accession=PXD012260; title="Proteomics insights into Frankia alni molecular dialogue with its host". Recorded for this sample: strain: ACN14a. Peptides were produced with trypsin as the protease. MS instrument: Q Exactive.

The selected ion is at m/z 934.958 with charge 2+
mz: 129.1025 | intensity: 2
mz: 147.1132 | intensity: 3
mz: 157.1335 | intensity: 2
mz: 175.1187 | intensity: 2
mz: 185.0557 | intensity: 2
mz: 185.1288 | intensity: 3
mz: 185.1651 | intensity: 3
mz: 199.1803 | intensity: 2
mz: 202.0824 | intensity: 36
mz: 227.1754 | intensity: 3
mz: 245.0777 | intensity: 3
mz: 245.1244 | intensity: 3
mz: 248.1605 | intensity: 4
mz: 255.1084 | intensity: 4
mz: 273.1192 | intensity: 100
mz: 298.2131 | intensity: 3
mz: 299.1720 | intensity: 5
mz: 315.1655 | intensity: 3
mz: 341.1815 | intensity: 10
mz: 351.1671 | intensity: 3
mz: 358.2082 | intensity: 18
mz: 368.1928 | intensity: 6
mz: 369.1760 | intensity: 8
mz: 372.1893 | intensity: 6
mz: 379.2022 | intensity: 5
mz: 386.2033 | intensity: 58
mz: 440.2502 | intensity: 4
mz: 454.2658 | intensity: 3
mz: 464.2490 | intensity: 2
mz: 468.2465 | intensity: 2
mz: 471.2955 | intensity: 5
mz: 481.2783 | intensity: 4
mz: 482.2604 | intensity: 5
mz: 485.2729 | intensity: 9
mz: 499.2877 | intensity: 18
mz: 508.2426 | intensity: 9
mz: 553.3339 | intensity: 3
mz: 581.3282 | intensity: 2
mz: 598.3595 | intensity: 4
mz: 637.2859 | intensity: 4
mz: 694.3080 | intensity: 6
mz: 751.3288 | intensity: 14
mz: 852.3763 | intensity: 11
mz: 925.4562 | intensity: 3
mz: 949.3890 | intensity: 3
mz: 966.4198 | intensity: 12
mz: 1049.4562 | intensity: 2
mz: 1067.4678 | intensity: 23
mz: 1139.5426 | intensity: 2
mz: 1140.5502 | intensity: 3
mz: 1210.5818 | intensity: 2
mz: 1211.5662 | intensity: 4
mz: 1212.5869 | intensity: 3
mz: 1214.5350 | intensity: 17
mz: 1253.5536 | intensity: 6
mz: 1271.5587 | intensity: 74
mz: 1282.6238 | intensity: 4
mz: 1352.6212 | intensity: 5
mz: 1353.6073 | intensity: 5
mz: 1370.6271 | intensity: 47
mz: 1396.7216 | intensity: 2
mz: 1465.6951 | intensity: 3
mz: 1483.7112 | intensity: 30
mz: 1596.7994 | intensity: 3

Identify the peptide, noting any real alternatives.
SNAIIVGFTNTGGEEMTK, firm

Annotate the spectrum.
* 129.1025 = y1-H2O
* 147.1132 = y1
* 157.1335 = internal-AI-CO
* 185.0557 = b2-NH3
* 185.1288 = internal-AI
* 199.1803 = internal-II-CO
* 202.0824 = b2
* 227.1754 = internal-II
* 245.1244 = a3
* 248.1605 = y2
* 255.1084 = b3-H2O
* 273.1192 = b3
* 298.2131 = internal-AII
* 299.1720 = internal-NAI
* 358.2082 = a4
* 368.1928 = b4-H2O
* 369.1760 = b4-NH3
* 379.2022 = y3
* 386.2033 = b4
* 471.2955 = a5
* 481.2783 = b5-H2O
* 482.2604 = b5-NH3
* 499.2877 = b5
* 508.2426 = y4
* 581.3282 = b6-NH3
* 598.3595 = b6
* 637.2859 = y5
* 694.3080 = y6
* 751.3288 = y7
* 852.3763 = y8
* 949.3890 = y9-NH3
* 966.4198 = y9
* 1049.4562 = y10-H2O
* 1067.4678 = y10
* 1214.5350 = y11
* 1253.5536 = y12-H2O
* 1271.5587 = y12
* 1352.6212 = y13-H2O
* 1353.6073 = y13-NH3
* 1370.6271 = y13
* 1465.6951 = y14-H2O
* 1483.7112 = y14
* 1596.7994 = y15

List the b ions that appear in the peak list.
b2, b3, b4, b5 and b6.

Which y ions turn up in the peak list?
y1, y2, y3, y4, y5, y6, y7, y8, y9, y10, y11, y12, y13, y14 and y15.

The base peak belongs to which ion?
The peak at m/z 273.1192 comes from b3, that is, the first 3 residues (SNA), charge 1+.